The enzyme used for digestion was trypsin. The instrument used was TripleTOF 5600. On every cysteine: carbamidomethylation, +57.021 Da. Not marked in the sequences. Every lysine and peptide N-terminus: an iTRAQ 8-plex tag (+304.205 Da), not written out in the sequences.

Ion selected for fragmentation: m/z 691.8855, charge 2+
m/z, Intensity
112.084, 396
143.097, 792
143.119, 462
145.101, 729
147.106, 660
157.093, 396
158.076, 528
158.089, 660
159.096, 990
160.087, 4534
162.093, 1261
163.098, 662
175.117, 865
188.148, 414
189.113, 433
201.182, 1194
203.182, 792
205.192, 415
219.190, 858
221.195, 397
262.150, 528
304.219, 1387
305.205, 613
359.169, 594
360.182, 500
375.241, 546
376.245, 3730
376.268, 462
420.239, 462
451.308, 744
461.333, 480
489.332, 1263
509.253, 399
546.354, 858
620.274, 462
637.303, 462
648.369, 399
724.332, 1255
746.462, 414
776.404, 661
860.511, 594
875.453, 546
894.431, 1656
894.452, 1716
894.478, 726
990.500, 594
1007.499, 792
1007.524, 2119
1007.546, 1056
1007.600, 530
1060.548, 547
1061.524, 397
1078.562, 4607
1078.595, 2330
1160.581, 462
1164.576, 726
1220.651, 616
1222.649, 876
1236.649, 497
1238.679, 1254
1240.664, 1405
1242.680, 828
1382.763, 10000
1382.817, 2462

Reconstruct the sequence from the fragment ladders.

In neutral form, the 2+ precursor at m/z 691.8855 has a mass of 1381.756 Da.

The y series is read from the C-terminus and starts from water plus a proton (19.018):
y1 175.117: +156.099 = R
y2 262.150: +87.033 = S
y? 637.303: +375.153 = a gap that this step does not resolve
y? 724.332: +87.029 = S
y? 894.452: +170.120 = a gap consistent with A + V, or G + L/I
y? 1007.524: +113.072 = L/I
Mass difference, last y ion to MH+: 375.24 = A with the terminal +304.21

b ladder, starting at 1.007 for a proton, read from the N-terminus:
b1 376.245: +375.238 = A with the terminal +304.21
b2 489.332: +113.087 = L/I
b3 546.354: +57.022 = G
b5 746.462: +200.108 = a gap consistent with L/I + S, or T + V
b6 860.511: +114.049 = N

The complement of y 724.332 lies 113.08 from b 546.354: L/I
The complement of y 262.150 lies 261.11 from b 860.511: a gap consistent with F + N

These singly charged ions give only part of the sequence: ALGLSN{261.11}SR. L is written for L/I.

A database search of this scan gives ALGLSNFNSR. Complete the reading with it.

FN accounts for the 261.11 gap (calc. 261.111).
Its calculated mass is 1381.762 Da, and the precursor gives 1381.756.

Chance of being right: 99%
Peak labels: [(175.117, "y1"), (262.150, "y2"), (359.169, "y3-NH3"), (376.245, "b1"), (461.333, "a2"), (489.332, "b2"), (546.354, "b3"), (620.274, "y5-NH3"), (637.303, "y5"), (724.332, "y6"), (746.462, "b5"), (860.511, "b6"), (894.452, "y8"), (990.500, "y9-NH3"), (1007.524, "y9"), (1382.763, "precursor")]